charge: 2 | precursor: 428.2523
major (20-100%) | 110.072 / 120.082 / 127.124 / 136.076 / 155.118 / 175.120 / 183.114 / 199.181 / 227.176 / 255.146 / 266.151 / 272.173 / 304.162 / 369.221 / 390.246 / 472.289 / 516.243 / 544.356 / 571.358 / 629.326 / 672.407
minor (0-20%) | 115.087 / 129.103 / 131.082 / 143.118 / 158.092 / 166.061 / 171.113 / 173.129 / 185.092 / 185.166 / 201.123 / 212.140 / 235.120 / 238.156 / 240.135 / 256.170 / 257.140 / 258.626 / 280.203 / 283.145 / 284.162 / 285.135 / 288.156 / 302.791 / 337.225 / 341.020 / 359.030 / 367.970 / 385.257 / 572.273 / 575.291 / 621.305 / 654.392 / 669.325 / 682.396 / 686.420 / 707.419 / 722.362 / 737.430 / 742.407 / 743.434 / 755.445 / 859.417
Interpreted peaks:
* 175.120 = y1 +R
* 304.162 = y2 +E
* 516.243 = y4 +PD
* 258.626 = y4++
* 629.326 = y5 +L
* 742.407 = y6 +L
* 227.176 = b2 +LL
* 158.092 = y1-NH3
* 199.181 = a2
Putative peptide: LLLPDER, possible, 50% or ILLPDER, possible, 50%
Measured neutral mass: 854.490 Da

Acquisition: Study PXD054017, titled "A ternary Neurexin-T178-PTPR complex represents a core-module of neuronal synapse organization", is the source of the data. The study's record names Mus musculus and Rattus norvegicus. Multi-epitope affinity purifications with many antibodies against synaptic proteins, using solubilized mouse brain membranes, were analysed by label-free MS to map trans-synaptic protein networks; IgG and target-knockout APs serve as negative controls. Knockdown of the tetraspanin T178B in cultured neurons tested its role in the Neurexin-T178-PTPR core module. Digestion: trypsin. The fragmentation method was HCD.